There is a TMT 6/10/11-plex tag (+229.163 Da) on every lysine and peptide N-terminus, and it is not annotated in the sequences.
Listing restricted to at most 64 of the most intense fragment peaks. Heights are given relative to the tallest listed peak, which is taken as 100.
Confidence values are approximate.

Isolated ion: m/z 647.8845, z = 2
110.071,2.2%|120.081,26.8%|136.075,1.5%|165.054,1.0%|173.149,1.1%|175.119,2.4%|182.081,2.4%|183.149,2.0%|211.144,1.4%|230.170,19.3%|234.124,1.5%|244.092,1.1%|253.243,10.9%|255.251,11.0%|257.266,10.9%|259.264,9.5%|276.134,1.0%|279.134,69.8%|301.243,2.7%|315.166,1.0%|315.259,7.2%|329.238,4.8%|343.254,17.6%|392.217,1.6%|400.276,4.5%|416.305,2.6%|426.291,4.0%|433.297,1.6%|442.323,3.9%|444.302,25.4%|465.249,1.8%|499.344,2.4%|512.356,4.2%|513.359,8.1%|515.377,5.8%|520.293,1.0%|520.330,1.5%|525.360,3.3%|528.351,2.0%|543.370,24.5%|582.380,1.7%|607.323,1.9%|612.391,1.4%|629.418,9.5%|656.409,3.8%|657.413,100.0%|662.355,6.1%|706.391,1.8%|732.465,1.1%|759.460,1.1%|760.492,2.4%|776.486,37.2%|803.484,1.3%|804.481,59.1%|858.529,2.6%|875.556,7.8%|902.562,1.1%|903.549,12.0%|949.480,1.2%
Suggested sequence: LTVNFVLPY - very strong
PTMs: only the fixed ones | Chemical formula: C61[13C]4H100N11[15N]O15 | Theoretical neutral mass: 1293.7536 Da | Precursor mass error: +0.7 ppm | Intensity explained: 79% | Bond coverage: 8 of 8 | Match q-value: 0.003 | Cleavage: one end was not made by the enzyme
Annotated peaks: 182.08 y1, 279.13 y2, 392.22 y3, 343.25 b1, 444.30 b2, 543.37 b3, 657.41 b4, 804.48 b5, 903.55 b6, 426.29 b2-H2O, 525.36 b3-H2O, 315.26 a1, 416.31 a2, 515.38 a3, 629.42 a4, 776.49 a5, 875.56 a6, 183.15 int. LP-CO, 211.14 int. LP, 315.17 int. TVN, 120.08 immonium F, 136.08 immonium Y, 230.17 whole tag

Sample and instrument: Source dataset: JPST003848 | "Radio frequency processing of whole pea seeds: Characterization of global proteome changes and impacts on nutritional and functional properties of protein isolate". organism=Lathyrus oleraceus subsp. oleraceus. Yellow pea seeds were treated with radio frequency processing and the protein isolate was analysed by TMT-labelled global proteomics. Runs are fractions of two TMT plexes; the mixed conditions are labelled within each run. The sample: material: seed protein isolate. The protein sample was treated with trypsin for digestion. The instrument in this experiment was Q Exactive.